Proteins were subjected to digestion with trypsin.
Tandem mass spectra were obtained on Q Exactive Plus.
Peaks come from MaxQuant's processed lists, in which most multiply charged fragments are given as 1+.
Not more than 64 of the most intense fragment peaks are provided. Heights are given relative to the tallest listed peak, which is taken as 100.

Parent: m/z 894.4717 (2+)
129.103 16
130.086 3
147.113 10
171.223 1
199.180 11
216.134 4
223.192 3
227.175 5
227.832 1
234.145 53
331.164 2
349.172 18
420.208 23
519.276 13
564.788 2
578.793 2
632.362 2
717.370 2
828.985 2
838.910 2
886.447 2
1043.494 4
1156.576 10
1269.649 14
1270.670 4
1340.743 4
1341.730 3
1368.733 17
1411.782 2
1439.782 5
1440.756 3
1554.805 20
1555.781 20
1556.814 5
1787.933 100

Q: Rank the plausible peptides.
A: ILEQAGC(cam)RDIIVADSK (confidence 0.99)

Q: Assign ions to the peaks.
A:
129.103,y1-H2O
130.086,y1-NH3
147.113,y1
199.180,a2
216.134,y2-H2O
227.175,b2
234.145,y2
331.164,y3-H2O
349.172,y3
420.208,y4
519.276,y5
578.793,b10++
632.362,y6
1043.494,b9
1156.576,b10
1340.743,a12
1368.733,b12
1554.805,b14
1787.933,precursor

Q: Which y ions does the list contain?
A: y1, y2, y3, y4, y5 and y6.

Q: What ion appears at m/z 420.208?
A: Ion: y4. m/z: 420.208. Corresponds to the last 4 residues (ADSK), charge 1+.

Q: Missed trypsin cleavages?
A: No cut occurred after R8, so the count is 1.